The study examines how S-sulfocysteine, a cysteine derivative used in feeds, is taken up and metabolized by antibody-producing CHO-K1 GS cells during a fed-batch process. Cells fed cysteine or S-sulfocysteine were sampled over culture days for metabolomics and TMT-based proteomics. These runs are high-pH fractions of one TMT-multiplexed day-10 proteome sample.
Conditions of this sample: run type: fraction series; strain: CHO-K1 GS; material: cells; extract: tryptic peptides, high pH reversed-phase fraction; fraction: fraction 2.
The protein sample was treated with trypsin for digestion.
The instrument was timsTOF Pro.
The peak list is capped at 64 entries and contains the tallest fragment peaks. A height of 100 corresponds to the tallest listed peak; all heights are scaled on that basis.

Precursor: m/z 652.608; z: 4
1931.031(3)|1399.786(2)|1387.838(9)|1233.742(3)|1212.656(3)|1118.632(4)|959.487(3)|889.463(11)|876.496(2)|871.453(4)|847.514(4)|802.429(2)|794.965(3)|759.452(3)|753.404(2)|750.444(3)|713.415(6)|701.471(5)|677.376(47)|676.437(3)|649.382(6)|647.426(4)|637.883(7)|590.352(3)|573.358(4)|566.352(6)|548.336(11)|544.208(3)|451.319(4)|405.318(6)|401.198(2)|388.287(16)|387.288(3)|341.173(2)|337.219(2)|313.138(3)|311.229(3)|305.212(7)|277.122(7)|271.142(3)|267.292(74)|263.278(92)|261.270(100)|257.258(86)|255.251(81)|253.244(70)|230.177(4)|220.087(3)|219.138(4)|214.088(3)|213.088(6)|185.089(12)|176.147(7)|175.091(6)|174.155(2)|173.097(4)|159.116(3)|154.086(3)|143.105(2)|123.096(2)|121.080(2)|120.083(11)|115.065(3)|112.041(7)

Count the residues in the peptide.
14 residues in total.

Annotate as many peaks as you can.
b3: 677.376
y2-H2O: 548.336
immonium F: 120.083
b5: 889.463
y6: 1387.838
whole tag: 305.212
y5^2+: 637.883
y3: 713.415
a3: 649.382
y2: 566.352
y1: 451.319
b5-H2O: 871.453
y4^2+: 573.358
y11: 1931.031

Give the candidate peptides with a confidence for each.
(+42.01)-SDK(+304.21)PDMAEIEK(+304.21)FDK(+304.21) (prob. 99%)